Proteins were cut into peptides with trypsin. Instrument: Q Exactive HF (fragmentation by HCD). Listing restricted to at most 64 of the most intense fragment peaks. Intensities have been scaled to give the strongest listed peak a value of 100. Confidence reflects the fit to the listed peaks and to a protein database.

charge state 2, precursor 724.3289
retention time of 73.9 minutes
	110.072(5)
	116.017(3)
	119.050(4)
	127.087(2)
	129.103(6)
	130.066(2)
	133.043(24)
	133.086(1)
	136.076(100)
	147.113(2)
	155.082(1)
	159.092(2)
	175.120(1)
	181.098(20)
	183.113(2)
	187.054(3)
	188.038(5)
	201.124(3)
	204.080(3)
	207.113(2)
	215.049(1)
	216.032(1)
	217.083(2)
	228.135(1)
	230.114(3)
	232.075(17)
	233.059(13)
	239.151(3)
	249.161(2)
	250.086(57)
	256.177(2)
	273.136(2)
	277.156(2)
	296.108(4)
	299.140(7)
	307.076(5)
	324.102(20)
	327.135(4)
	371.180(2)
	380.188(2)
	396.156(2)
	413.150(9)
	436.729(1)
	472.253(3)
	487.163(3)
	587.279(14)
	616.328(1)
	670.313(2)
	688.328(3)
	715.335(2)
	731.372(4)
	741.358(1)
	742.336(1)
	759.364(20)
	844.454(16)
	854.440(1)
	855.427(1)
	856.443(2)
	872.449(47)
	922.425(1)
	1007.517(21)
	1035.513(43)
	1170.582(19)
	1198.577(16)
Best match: VRSEDTALYYC[+57.0215]A 99%
Monoisotopic mass: 1446.6449 Da; Mass error: -1.2 ppm; Cleavages seen: 8 of 11; Peptide ends: one end was not made by the enzyme
Assigned peaks: 250.086 [y2], 413.150 [y3], 256.177 [b2], 472.253 [b4], 587.279 [b5], 688.328 [b6], 759.364 [b7], 380.188 [b7²⁺], 872.449 [b8], 436.729 [b8²⁺], 1035.513 [b9], 1198.577 [b10], 232.075 [y2-H2O], 239.151 [b2-NH3], 670.313 [b6-H2O], 741.358 [b7-H2O], 742.336 [b7-NH3], 371.180 [b7-H2O²⁺], 854.440 [b8-H2O], 855.427 [b8-NH3], 731.372 [a7], 844.454 [a8], 1007.517 [a9], 1170.582 [a10], 217.083 [internal SE], 249.161 [internal LY-CO], 277.156 [internal LY], 296.108 [internal YC[+57.0215]-CO], 299.140 [internal YY-CO], 324.102 [internal YC[+57.0215]], 327.135 [internal YY], 487.163 [internal YYC[+57.0215]], 133.043 [imm C(cam)], 136.076 [imm Y]